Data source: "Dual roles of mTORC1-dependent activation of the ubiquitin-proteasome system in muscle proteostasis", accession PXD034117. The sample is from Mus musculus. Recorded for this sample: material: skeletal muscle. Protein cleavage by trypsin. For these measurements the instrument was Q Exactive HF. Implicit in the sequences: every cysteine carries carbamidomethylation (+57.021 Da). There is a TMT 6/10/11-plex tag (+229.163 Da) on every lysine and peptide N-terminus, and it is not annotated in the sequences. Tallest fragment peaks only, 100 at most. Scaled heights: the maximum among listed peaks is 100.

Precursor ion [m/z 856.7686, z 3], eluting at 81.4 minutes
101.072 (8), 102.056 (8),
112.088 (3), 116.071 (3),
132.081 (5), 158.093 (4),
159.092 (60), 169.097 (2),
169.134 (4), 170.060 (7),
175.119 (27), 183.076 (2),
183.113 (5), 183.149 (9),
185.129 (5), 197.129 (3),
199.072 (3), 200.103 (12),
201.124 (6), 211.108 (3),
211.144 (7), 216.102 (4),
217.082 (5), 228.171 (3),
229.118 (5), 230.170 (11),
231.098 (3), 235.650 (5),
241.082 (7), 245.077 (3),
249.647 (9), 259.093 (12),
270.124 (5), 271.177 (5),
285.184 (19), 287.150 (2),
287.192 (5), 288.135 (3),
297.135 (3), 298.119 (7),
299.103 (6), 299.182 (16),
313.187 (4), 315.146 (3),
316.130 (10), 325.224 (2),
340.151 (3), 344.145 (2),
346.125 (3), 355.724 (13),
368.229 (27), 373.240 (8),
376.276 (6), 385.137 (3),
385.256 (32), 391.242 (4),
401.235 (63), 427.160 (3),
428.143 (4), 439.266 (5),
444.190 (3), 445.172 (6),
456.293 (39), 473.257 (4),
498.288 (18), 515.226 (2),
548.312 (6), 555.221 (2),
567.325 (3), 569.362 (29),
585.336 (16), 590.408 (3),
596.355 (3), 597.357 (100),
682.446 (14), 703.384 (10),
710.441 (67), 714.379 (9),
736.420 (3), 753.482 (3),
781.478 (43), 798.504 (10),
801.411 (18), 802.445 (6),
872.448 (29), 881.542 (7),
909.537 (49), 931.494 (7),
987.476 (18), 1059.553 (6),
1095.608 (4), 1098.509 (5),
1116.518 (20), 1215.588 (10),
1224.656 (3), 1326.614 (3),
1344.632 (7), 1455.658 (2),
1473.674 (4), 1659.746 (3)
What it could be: {"GNPVIAQWEEVEDASEEAPLR": "firm, 99%"}
Modified residues: only the fixed ones | Chemical formula: C109[13C]4H175N28[15N]O39 | Error: +5.2 ppm | Explained intensity: 83% | Source protein: Isoform 2 of Sarcalumenin (Srl, Q7TQ48-1) | Residues: 450-470 | Taxon: Mus musculus | Residues the ladder does not order: P19-L20
Peaks accounted for:
| m/z | ion |
|---|---|
| 175.119 | y1 |
| 385.256 | y3 |
| 456.293 | y4 |
| 585.336 | y5 |
| 714.379 | y6 |
| 801.411 | y7 |
| 872.448 | y8 |
| 987.476 | y9 |
| 1116.518 | y10 |
| 1215.588 | y11 |
| 1344.632 | y12 |
| 1473.674 | y13 |
| 1659.746 | y14 |
| 287.192 | b1 |
| 401.235 | b2 |
| 498.288 | b3 |
| 597.357 | b4 |
| 710.441 | b5 |
| 781.478 | b6 |
| 909.537 | b7 |
| 1095.608 | b8 |
| 1224.656 | b9 |
| 158.093 | y1-NH3 |
| 271.177 | y2-NH3 |
| 368.229 | y3-NH3 |
| 439.266 | y4-NH3 |
| 567.325 | y5-H2O |
| 1098.509 | y10-H2O |
| 1326.614 | y12-H2O |
| 1455.658 | y13-H2O |
| 373.240 | a2 |
| 569.362 | a4 |
| 682.446 | a5 |
| 753.482 | a6 |
| 881.542 | a7 |
| 169.097 | internal AP |
| 169.134 | internal PV-CO |
| 183.149 | internal PL-CO |
| 185.129 | internal IA |
| 197.129 | internal PV |
| 199.072 | internal SE-H2O |
| 200.103 | internal AQ |
| 201.124 | internal EV-CO |
| 211.108 | internal EV-H2O |
| 211.144 | internal PL |
| 217.082 | internal SE |
| 229.118 | internal EV |
| 231.098 | internal EE-CO |
| 241.082 | internal EE-H2O |
| 245.077 | internal ED |
| 259.093 | internal EE |
| 287.150 | internal QW-CO |
| 288.135 | internal WE-CO |
| 298.119 | internal WE-H2O |
| 313.187 | internal IAQ |
| 315.146 | internal QW |
| 316.130 | internal WE |
| 344.145 | internal VED |
| 346.125 | internal SEE |
| 427.160 | internal WEE-H2O |
| 444.190 | internal QWE |
| 445.172 | internal WEE |
| 515.226 | internal AQWE |
| 101.072 | immonium Q |
| 102.056 | immonium E |
| 112.088 | immonium R-NH3 |
| 159.092 | immonium W |
| 230.170 | intact tag |